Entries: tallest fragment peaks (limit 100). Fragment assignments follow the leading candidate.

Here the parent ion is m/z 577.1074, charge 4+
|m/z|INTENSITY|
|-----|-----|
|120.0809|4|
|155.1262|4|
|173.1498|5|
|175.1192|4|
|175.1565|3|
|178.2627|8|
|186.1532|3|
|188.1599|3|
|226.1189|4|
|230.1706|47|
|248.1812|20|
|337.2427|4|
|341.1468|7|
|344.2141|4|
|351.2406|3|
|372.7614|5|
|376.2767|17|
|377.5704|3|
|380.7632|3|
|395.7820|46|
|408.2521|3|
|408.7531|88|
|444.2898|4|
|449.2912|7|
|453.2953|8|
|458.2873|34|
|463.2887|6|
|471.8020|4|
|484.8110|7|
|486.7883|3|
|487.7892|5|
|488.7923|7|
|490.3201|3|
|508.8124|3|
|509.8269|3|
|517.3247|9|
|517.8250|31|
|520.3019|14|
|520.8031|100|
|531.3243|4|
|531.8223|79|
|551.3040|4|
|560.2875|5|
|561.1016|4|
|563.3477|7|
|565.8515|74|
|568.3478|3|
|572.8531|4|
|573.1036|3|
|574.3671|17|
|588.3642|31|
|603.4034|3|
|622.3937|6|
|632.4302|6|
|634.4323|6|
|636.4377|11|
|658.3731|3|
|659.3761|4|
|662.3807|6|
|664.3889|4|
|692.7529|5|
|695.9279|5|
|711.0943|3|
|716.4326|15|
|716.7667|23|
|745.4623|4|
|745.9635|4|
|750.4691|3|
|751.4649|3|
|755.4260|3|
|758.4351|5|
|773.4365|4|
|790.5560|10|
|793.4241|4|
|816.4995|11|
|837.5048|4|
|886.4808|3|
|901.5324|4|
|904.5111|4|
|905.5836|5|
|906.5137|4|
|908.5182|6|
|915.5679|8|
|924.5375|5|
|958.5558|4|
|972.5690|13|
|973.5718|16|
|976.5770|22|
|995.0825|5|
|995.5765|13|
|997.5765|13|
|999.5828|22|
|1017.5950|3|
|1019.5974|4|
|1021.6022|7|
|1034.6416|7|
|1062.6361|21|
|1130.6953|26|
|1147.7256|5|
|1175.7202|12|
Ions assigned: 120.0809 immonium F, 226.1189 internal PQ, 230.1706 cleaved tag, 341.1468 internal PQD, 344.2141 b1+, 351.2406 b2++, 376.2767 y1+, 377.5704 y6+++, 395.7820 y3++, 408.7531 b3++, 444.2898 y4-H2O++, 453.2953 y4++, 458.2873 b4++, 508.8124 y5-NH3++, 517.3247 y5++, 531.8223 b5++, 565.8515 y6++, 572.8531 prec-NH3++++, 573.1036 prec-NH3++++ 13C, 588.3642 b6++, 622.3937 y7++, 658.3731 internal QDGK(+229.16), 695.9279 y8++, 745.4623 y9++, 745.9635 y9++ 13C, 755.4260 internal PQDGK(+229.16), 758.4351 b9++, 790.5560 y3+, 816.4995 b3+, 905.5836 y4+, 915.5679 b4+, 1034.6416 a5+, 1062.6361 b5+, 1130.6953 y6+, 1147.7256 a6+, 1175.7202 b6+
ID: (+229.16)-NK(+229.16)DVFIPQDGK(+229.16)K(+229.16) (confident)
Theoretical neutral mass: 2304.3977 Da
Precursor error: +1.2 ppm
Matched intensity: 53%
Bonds covered: 10 of 11
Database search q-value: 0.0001
Source protein: Cysteine--tRNA ligase, cytoplasmic (Cars1, A0A8C2MNF9)
Location: 121-132
Organism: Cricetulus griseus

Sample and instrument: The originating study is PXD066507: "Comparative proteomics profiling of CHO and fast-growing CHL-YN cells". The sample under study is from Cricetulus griseus. Sample conditions: tmt channels: CHO-K1-IgG cells, CHL-YN-IgG cells, lung tissue (triplicates); fraction: 24. Enzyme used for proteolysis: trypsin. The instrument in this experiment was Orbitrap Fusion Lumos; ions were fragmented by HCD.